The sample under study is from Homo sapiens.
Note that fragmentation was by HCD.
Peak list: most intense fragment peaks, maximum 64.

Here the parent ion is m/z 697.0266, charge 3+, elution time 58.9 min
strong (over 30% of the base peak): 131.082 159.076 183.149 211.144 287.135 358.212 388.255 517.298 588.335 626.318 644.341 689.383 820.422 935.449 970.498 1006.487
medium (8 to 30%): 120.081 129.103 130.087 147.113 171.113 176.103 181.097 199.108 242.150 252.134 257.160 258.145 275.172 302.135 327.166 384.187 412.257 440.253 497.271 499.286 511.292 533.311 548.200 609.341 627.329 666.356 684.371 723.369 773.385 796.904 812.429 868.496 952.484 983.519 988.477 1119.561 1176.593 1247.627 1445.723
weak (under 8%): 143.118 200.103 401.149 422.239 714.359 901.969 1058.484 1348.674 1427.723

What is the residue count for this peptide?
It has 20 residues.

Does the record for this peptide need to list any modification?
No, nothing to report.

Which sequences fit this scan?
SAQPLFPTAGLADMTAELQK [99%]

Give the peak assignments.
120.08 [imm F] | 129.10 [y1-H2O] | 130.09 [y1-NH3] | 131.08 [a2] | 143.12 [int. GL-CO] | 147.11 [y1] | 159.08 [b2] | 171.11 [int. GL] | 181.10 [int. PT-H2O] | 183.15 [int. PL-CO] | 199.11 [int. PT] | 200.10 [int. AQ] | 211.14 [int. PL] | 242.15 [int. LQ] | 257.16 [y2-H2O] | 258.15 [y2-NH3] | 275.17 [y2] | 287.14 [b3] | 302.14 [int. TAE] | 327.17 [int. PTAG] | 358.21 [int. PLF] | 384.19 [b4] | 388.26 [y3] | 440.25 [int. PTAGL] | 497.27 [b5] | 499.29 [y4-H2O] | 517.30 [y4] | 588.34 [y5] | 644.34 [b6] | 689.38 [y6] | 714.36 [y14-H2O 2+] | 723.37 [y14 2+] | 796.90 [y15 2+] | 820.42 [y7] | 901.97 [y17 2+] | 935.45 [y8] | 952.48 [b10-H2O] | 970.50 [b10] | 988.48 [y9-H2O] | 1006.49 [y9] | 1119.56 [y10] | 1176.59 [y11] | 1247.63 [y12] | 1348.67 [y13] | 1427.72 [y14-H2O] | 1445.72 [y14]

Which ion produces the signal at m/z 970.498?
Ion b10 is the peak at m/z 970.498: the first 10 residues (SAQPLFPTAG), charge 1+.